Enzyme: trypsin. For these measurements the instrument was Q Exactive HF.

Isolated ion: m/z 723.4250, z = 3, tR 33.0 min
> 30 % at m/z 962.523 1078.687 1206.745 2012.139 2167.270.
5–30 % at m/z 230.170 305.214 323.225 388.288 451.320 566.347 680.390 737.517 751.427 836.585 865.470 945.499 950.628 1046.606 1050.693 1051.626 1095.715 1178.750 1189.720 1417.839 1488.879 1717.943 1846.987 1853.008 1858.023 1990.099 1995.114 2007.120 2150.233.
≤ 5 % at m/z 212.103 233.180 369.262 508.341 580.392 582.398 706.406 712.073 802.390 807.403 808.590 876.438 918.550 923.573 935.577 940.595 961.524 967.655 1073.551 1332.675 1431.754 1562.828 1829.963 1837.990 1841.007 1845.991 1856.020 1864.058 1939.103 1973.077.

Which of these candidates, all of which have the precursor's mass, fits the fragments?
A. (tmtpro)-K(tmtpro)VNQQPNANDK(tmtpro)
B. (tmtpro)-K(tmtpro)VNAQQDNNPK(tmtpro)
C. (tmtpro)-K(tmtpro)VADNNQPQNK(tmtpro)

The answer is A.

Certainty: firm, 99%
Assignments:
- b5, 1206.75
- y6, 962.52
- b4, 1078.69
- a5, 1178.75
- y1, 451.32
- b3, 950.63
- y4, 751.43
- y3, 680.39
- a4, 1050.69
- b7, 1417.84
- y2, 566.35
- b2, 836.59
- b1, 737.52
- intact tag, 305.21
- y5, 865.47
- b10, 1717.94
- b5-NH3, 1189.72
- y6-NH3, 945.50
- b8, 1488.88
- b1++, 369.26
- y7-NH3, 1073.55
- y10, 1431.75
- a2, 808.59
- y9, 1332.68